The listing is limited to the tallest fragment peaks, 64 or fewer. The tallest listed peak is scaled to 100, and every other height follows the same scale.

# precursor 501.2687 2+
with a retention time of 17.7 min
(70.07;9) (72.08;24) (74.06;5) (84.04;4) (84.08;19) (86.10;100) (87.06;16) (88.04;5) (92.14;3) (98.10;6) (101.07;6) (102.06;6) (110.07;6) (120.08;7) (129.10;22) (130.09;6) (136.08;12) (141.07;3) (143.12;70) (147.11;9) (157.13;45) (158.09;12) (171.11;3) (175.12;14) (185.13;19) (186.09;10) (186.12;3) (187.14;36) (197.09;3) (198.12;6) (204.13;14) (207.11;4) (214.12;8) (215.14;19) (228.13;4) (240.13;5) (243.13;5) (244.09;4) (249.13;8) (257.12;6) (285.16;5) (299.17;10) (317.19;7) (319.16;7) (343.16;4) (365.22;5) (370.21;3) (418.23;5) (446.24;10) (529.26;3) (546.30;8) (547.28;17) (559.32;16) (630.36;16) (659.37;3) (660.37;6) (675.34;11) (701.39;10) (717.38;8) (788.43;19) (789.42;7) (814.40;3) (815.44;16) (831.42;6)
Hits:
  [Carbamidomethyl]-LNGIEVDGK (0.75)
Neutral mass: 1000.523 Da
Matched peaks:
(70.07;9)(unknown) (72.08;24)(imm(V)) (74.06;5)(unknown) (84.04;4)(imm(E-H2O)) (84.08;19)(imm(K-NH3)) (86.10;100)(imm(L/I)) (87.06;16)(imm(N)) (88.04;5)(imm(D)) (92.14;3)(unknown) (98.10;6)(unknown) (101.07;6)(unknown) (102.06;6)(imm(E)) (110.07;6)(unknown) (120.08;7)(unknown) (129.10;22)(y1-H2O) (130.09;6)(y1-NH3) (136.08;12)(unknown) (141.07;3)(unknown) (143.12;70)(a1) (147.11;9)(y1) (157.13;45)(unknown) (158.09;12)(unknown) (171.11;3)(b1) (175.12;14)(unknown) (185.13;19)(unknown) (186.09;10)(unknown) (186.12;3)(y2-H2O) (187.14;36)(unknown) (197.09;3)(unknown) (198.12;6)(unknown) (204.13;14)(y2) (207.11;4)(unknown) (214.12;8)(unknown) (215.14;19)(unknown) (228.13;4)(unknown) (240.13;5)(unknown) (243.13;5)(unknown) (244.09;4)(unknown) (249.13;8)(unknown) (257.12;6)(unknown) (285.16;5)(b2) (299.17;10)(unknown) (317.19;7)(unknown) (319.16;7)(y3) (343.16;4)(unknown) (365.22;5)(unknown) (370.21;3)(unknown) (418.23;5)(y4) (446.24;10)(unknown) (529.26;3)(y5-H2O) (546.30;8)(unknown) (547.28;17)(unknown) (559.32;16)(unknown) (630.36;16)(unknown) (659.37;3)(unknown) (660.37;6)(unknown) (675.34;11)(unknown) (701.39;10)(unknown) (717.38;8)(y7) (788.43;19)(unknown) (789.42;7)(unknown) (814.40;3)(y8-NH3) (815.44;16)(unknown) (831.42;6)(y8)

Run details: Sample details: organism: SEM1b microbial consortium (Ruminiclostridium thermocellum, Coprothermobacter proteolyticus, Methanothermobacter thermautotrophicus and others); material: cells from culture; medium: spruce cellulose medium; time: 38 h. Proteolysis was carried out with trypsin. Instrument used: Q Exactive. Fragmentation used: HCD.